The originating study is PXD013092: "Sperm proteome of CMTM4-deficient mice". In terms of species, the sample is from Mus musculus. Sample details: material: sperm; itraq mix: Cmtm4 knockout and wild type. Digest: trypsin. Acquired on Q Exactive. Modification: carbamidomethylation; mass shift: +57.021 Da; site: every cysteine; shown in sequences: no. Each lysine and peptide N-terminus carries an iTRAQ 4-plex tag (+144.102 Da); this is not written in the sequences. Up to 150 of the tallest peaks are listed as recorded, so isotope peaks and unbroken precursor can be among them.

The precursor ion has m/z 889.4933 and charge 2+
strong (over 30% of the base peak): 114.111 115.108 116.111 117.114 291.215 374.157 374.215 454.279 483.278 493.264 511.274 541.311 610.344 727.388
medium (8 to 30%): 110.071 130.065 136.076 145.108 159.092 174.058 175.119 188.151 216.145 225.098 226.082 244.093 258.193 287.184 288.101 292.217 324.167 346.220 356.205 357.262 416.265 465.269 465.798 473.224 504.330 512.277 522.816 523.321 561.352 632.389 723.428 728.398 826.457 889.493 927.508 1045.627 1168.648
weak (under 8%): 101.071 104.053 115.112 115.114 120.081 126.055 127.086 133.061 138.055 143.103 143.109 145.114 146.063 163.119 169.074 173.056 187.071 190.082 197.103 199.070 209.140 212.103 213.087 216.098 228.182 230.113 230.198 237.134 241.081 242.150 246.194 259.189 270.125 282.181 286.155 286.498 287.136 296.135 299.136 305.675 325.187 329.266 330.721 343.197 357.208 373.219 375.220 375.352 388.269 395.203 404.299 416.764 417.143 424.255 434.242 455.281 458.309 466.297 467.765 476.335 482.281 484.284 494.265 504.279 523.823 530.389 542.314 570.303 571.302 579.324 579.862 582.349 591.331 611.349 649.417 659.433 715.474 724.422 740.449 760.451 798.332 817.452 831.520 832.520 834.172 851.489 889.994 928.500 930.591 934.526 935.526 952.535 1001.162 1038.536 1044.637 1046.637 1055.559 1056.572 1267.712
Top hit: AASHVLQTVWSYK, almost certain
Precursor error: -2.6 ppm; Share of listed intensity explained: 67%; Backbone bonds with an ion: 12 of 12; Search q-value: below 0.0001; Precursor neutral mass: 1776.972 Da; Order not shown by the fragments: none
Fragment matches: 101.071 [immonium Q], 110.071 [immonium H], 114.111 [reporter], 115.108 [reporter], 115.112 [reporter], 115.114 [reporter], 116.111 [reporter], 117.114 [reporter], 136.076 [immonium Y], 145.108 [cleaved tag], 159.092 [immonium W], 188.151 [a1], 197.103 [int SH-CO], 209.140 [int HV-CO], 212.103 [int QT-H2O], 216.145 [b1], 225.098 [int SH], 230.113 [int QT], 237.134 [int HV], 242.150 [int LQ], 259.189 [a2], 286.155 [int VW], 287.184 [b2], 291.215 [y1], 292.217 [y1 13C], 296.135 [int ASH], 324.167 [int SHV], 325.187 [int LQT-H2O], 343.197 [int LQT], 346.220 [a3], 356.205 [b3-H2O], 357.208 [b3-H2O 13C], 374.215 [b3], 375.220 [b3 13C], 395.203 [int ASHV], 454.279 [y2], 455.281 [y2 13C], 467.765 [b8-H2O 2+], 483.278 [a4], 484.284 [a4 13C], 493.264 [b4-H2O], 494.265 [b4-H2O 13C], 511.274 [b4], 512.277 [b4 13C], 541.311 [y3], 542.314 [y3 13C], 582.349 [a5], 610.344 [b5], 611.349 [b5 13C], 723.428 [b6], 727.388 [y4], 728.398 [y4 13C], 826.457 [y5], 851.489 [b7], 889.493 [p 2+], 889.994 [p 2+ 13C], 927.508 [y6], 934.526 [b8-H2O], 935.526 [b8-H2O 13C], 952.535 [b8], 1038.536 [y7-NH3], 1055.559 [y7], 1168.648 [y8], 1267.712 [y9]